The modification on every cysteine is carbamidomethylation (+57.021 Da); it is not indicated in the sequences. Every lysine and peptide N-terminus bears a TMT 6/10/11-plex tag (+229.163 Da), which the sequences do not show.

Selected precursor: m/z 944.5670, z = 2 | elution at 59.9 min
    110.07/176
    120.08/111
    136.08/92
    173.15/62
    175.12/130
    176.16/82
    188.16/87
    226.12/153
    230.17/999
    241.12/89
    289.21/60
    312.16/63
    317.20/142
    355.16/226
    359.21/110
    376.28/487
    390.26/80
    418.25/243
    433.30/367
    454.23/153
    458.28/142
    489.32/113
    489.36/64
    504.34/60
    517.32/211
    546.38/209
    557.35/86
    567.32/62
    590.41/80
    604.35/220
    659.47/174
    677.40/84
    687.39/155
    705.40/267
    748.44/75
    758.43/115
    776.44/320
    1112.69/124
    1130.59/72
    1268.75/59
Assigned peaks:
ion	m/z
intact tag	230.17
y1+	376.28
y2+	433.30
b6+	776.44
b5+	705.40
b2+	418.25
internal PQE	355.16
b4+	604.35
b3+	517.32
y3+	546.38
y4+	659.47
b5-H2O+	687.39
internal PQEV	454.23
internal PQ	226.12
b1+	317.20
y8+	1112.69
b6-H2O+	758.43
a3+	489.32
y11-H2O++	677.40
a2+	390.26
a6+	748.44
b9+	1130.59
internal PQEVL	567.32
a1+	289.21
Match: STVSTAPQEVLIGK
Match probability: 99%
PTMs: only the fixed ones | Chemical formula: C78[13C]8H148N18[15N]2O26 | Monoisotopic mass: 1887.1083 Da | Precursor error: +5.9 ppm | Explained intensity: 77% | Bond coverage: 11 of 13 | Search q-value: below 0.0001 | Source protein: SRSF protein kinase 3 (Srpk3, Q9Z0G2) | Residues: 247-260 | Protein's organism: Mus musculus | Precursor neutral mass: 1887.119 Da

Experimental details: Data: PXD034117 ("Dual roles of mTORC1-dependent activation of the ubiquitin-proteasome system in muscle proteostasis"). Derived from Mus musculus. The sample: material: skeletal muscle. Digestion enzyme: trypsin. Spectra were acquired on Q Exactive HF.